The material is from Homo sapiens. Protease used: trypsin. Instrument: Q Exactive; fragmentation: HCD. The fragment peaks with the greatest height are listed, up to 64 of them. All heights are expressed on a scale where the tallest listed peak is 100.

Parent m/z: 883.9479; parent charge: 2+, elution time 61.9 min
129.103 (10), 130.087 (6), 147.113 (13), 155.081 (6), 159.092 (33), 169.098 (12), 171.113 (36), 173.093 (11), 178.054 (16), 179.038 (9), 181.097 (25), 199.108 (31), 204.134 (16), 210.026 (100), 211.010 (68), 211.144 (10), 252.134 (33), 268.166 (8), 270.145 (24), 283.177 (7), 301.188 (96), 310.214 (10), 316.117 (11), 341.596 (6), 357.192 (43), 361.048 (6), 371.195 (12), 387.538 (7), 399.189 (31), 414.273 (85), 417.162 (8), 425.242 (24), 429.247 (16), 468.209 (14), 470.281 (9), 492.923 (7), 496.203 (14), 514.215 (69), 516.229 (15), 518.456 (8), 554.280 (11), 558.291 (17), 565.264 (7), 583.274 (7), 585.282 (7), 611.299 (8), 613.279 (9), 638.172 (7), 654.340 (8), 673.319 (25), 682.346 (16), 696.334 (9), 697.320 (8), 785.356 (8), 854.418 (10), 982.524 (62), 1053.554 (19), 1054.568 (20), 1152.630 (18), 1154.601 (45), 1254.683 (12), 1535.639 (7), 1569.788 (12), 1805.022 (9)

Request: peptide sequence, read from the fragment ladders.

Precursor: m/z 883.9479; charge: 2+; neutral mass: 1765.881 Da.

y ladder as read from the C-terminus, with water plus a proton (19.018) as the base:
y1 147.113: +128.095 = K
y2 204.134: +57.021 = G
y3 301.188: +97.054 = P
y? 429.247: +128.059 = possibly Q, or A + G
y? 558.291: +129.044 = E
y? 673.319: +115.028 = D
y? 982.524: +309.205 = an unassigned stretch
y? 1053.554: +71.030 = A
y? 1154.601: +101.047 = T
How far from the last y ion to MH+? 612.29 = an unassigned stretch

b-ion series, N-terminus onward, starting at 1.007 (a proton):
b2 199.108: +198.101 = possibly P + T
b3 270.145: +71.037 = A
b4 399.189: +129.044 = E
b5 514.215: +115.026 = D
b6 613.279: +99.064 = V

Partial sequence: [198.101 Da]AEDVTA[309.205 Da]DE[128.059 Da]PGK.

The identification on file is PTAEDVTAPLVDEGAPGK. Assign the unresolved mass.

198.101 Da is PT, whose residues add up to 198.100.
309.205 Da is PLV, whose residues add up to 309.205.
128.059 Da is GA, whose residues add up to 128.059.
The whole peptide comes to 1765.873 Da, against 1765.881 measured.

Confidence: secure, 99%
Peak identities:
147.113  y_1
204.134  y_2
301.188  y_3
429.247  y_5
558.291  y_6
673.319  y_7
982.524  y_10
1053.554  y_11
1154.601  y_12
199.108  b_2
270.145  b_3
399.189  b_4
514.215  b_5
613.279  b_6
129.103  y_1-H2O
130.087  y_1-NH3
283.177  y_3-H2O
181.097  b_2-H2O
252.134  b_3-H2O
496.203  b_5-H2O
171.113  a_2
371.195  a_4
155.081  internal-PG
169.098  internal-AP
173.093  internal-TA
211.144  internal-PL
310.214  internal-PLV
316.117  internal-AED
417.162  internal-TAED
425.242  internal-PLVD
554.280  internal-PLVDE